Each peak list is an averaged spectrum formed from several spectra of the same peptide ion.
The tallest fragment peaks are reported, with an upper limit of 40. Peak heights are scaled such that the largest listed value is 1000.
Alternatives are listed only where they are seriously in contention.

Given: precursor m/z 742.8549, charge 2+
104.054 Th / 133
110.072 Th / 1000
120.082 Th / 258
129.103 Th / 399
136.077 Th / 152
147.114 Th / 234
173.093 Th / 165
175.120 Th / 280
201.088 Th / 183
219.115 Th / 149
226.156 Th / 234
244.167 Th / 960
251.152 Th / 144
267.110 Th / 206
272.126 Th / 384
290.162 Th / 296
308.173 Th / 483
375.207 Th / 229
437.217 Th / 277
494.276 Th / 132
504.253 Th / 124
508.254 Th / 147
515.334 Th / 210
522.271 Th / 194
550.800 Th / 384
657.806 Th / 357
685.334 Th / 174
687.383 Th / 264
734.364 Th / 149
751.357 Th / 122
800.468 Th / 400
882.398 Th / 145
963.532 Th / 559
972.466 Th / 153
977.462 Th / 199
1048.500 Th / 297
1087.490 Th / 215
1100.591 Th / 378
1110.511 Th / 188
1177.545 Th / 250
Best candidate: GLHEAGWMVEMPK (99%)
Mods: none
Formula: C66H101N17O18S2
Intensity explained: 62%
Bond coverage: 10 of 12
Protein match: Glutamate-pyruvate aminotransferase AlaC (alaC, P77434)
Species: Escherichia coli
Residues whose order the peaks leave open: G1-L2, G6-W7
Marked peaks:
mz,ion
104.05,immonium M
110.07,immonium H
129.10,y1-H2O
147.11,y1
173.09,int EA-CO
201.09,int EA
226.16,y2-H2O
244.17,y2
251.15,int LH
267.11,int HE
290.16,b3-H2O
308.17,b3
375.21,y3
437.22,b4
504.25,y4
508.25,b5
657.81,y11++
734.36,y6
751.36,b7
882.40,b8
977.46,y8
1048.50,y9
1110.51,b10
1177.55,y10

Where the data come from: In terms of species, the sample is from Escherichia coli. The technique used to fragment the peptides was HCD.